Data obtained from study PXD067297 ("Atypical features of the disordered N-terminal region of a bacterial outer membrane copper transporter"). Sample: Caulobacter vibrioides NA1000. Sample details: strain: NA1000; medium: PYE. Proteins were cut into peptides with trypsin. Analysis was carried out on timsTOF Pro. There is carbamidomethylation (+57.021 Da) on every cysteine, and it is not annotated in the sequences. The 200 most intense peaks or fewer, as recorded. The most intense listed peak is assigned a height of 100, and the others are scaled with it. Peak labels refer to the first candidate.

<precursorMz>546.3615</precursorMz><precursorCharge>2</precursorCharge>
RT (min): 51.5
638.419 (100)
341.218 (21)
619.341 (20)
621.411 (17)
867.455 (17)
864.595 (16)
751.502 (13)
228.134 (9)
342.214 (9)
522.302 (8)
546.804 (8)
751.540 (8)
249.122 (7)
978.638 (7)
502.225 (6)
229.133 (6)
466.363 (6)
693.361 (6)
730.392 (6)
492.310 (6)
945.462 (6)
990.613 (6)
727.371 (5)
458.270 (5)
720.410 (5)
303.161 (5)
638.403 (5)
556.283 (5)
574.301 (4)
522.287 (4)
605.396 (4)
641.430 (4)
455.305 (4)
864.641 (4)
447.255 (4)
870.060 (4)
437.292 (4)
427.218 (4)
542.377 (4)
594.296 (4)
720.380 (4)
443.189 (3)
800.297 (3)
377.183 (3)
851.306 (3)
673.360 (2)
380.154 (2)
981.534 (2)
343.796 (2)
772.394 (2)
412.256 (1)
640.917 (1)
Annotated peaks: 638.419 [y6], 751.502 [y7 +I], 864.595 [y8 +L], 978.638 [y9 +N], 228.134 [b2 +LN], 341.218 [b3 +L]
Sequence: LNLIPPALIK (moderate, 75%)